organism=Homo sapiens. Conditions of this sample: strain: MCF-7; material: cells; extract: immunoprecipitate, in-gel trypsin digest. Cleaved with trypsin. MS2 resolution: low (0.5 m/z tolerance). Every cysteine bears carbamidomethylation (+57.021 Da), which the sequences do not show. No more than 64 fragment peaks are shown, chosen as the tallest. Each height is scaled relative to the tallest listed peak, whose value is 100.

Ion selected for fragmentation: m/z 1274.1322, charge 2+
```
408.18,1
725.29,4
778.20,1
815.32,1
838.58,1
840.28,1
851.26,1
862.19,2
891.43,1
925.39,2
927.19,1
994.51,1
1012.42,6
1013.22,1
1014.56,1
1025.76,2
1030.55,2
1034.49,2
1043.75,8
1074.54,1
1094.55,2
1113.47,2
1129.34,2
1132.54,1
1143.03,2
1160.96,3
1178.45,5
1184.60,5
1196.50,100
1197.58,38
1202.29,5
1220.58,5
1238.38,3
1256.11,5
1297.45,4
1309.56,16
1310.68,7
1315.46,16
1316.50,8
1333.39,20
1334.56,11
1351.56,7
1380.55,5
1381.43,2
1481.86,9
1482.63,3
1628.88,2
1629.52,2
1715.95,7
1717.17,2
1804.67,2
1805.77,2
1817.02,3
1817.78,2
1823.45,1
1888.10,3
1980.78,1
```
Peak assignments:
| m/z | ion |
|---|---|
| 725.29 | y6 |
| 925.39 | y8 |
| 1012.42 | y9 |
| 1196.50 | y11 |
| 1309.56 | y12 |
| 1380.55 | y13 |
| 1481.86 | y14 |
| 1715.95 | y16 |
| 1817.02 | y17 |
| 1888.10 | y18 |
| 1043.75 | y20 2+ |
| 1238.38 | b13 |
| 1351.56 | b14 |
| 1178.45 | y11-H2O |
| 1220.58 | b13-H2O |
| 1333.39 | b14-H2O |
| 1197.58 | y11 M+1 |
| 1310.68 | y12 M+1 |
| 1334.56 | b14-H2O M+1 |
| 1381.43 | y13 M+1 |
Leading candidate: STATTPTATSFTAIPSSSLGTTW[Trp->Kynurenin]TR, 0.85
Bond coverage: 11 of 24 | Source protein: Mucin-5B (MUC5B, Q9HC84) | Organism: Homo sapiens | Precursor neutral mass: 2546.250 Da | Residues the ladder does not order: S1-T5, P6-T7, S10-F11, P15-S16, S18-L19, G20-R25